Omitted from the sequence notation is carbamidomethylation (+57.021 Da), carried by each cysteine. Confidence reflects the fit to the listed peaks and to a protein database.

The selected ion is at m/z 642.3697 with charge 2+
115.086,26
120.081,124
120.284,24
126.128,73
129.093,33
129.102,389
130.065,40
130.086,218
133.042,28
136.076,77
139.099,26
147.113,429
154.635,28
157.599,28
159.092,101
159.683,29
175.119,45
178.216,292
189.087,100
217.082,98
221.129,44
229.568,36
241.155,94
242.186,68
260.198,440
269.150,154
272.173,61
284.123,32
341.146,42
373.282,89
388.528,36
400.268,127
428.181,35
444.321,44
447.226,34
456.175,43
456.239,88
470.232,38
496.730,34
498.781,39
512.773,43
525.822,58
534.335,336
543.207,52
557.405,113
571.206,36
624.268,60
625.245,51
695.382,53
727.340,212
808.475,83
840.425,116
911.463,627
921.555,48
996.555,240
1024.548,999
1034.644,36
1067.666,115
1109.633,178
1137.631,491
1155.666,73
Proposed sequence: SEPARADIALLK - 0.99
PTMs: none
Chemical formula: C56H98N16O18
Explained intensity: 71%
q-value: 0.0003
Measured neutral mass: 1282.725 Da
Termini: one end was not made by the enzyme
Interpreted peaks: y1-H2O (129.102), y1-NH3 (130.086), y1 (147.113), a2 (189.087), b2 (217.082), y2-H2O (242.186), y2 (260.198), y3 (373.282), y4 (444.321), b9-H2O++ (447.226), b9++ (456.239), b10++ (512.773), y10-NH3++ (525.822), y10++ (534.335), y5 (557.405), b7 (727.340), b8 (840.425), b9 (911.463), a10 (996.555), b10 (1024.548), y10 (1067.666), a11 (1109.633), b11 (1137.631)

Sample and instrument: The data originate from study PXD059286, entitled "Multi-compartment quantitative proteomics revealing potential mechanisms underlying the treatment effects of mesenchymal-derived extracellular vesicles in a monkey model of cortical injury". Sample: Macaca mulatta. Experimental condition: material: depleted plasma; health: cortical injury of primary motor cortex; time: 14 days after injury (before second infusion). The sample was digested using trypsin. Measured on Orbitrap Fusion Lumos (HCD).